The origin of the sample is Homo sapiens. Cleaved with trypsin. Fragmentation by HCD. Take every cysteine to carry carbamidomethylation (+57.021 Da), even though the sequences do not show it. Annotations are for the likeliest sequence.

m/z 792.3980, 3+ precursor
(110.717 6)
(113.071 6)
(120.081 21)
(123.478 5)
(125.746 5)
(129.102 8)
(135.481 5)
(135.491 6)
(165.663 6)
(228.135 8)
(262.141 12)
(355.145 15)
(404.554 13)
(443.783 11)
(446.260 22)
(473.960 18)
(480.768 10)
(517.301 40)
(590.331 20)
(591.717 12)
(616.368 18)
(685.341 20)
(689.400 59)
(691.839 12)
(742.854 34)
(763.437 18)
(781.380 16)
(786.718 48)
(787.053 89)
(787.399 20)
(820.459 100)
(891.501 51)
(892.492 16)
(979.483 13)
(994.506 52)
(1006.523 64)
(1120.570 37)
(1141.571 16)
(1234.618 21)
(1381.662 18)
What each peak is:
262.141 → y2
446.260 → y4
517.301 → y5
616.368 → y6
763.437 → y7
820.459 → y8
891.501 → y9
1006.523 → y10
1120.570 → y11
1234.618 → y12
1381.662 → y13
590.331 → b5
689.400 → b6
994.506 → b9
1141.571 → b10
685.341 → b12^2+
742.854 → b13^2+
129.102 → y1-H2O
786.718 → p-NH3^3+
120.081 → immonium F
787.053 → p-NH3^3+ isotope
Candidate: KYNALVM[Oxidation]SAFNNDAGFVAALDK [0.99]
Modified residues: oxidation on M7
Elemental formula: C106H163N27O33S
Backbone bonds with an ion: 13 of 21
Protein match: Cullin-1 (CUL1, Q13616)
Residues: 376-397
Species: Homo sapiens
Order not shown by the fragments: K1-L5, M7-A9, A19-L20, D21-K22